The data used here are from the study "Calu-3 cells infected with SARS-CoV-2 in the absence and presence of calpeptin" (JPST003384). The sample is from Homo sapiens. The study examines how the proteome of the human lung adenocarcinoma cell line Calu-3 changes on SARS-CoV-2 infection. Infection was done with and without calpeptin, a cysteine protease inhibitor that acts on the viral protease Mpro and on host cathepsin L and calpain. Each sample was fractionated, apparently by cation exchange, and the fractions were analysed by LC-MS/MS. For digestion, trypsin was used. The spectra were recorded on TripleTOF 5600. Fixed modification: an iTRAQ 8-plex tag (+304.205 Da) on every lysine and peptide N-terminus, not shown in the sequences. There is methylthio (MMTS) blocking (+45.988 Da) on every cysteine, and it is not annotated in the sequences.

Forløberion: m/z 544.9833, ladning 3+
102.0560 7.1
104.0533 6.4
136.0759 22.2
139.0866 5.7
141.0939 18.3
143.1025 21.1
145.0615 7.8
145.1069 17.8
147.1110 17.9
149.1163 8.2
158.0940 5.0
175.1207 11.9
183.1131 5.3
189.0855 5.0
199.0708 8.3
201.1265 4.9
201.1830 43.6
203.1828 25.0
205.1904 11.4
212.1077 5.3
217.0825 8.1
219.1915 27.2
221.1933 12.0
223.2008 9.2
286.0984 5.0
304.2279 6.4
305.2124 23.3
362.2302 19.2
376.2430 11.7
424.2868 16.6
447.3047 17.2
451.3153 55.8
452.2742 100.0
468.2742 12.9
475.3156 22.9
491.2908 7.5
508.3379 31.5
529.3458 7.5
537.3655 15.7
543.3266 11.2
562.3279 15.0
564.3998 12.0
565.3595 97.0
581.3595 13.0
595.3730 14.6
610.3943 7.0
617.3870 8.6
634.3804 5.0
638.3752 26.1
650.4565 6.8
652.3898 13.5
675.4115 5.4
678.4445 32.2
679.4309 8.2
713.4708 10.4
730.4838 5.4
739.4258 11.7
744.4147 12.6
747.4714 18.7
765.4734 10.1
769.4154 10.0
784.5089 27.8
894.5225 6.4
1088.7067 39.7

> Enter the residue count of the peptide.
10 residues.

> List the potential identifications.
FLLSESGSGK - 0.99

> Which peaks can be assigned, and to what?
  102.06 immonium E
  305.21 whole tag
  424.29 a1
  451.32 y1
  452.27 b1
  508.34 y2
  537.37 a2
  565.36 b2
  595.37 y3
  634.38 y4-H2O
  650.46 a3
  652.39 y4
  678.44 b3
  739.43 y5
  747.47 b4-H2O
  765.47 b4
  894.52 b5

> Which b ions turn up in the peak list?
b1, b2, b3, b4 and b5.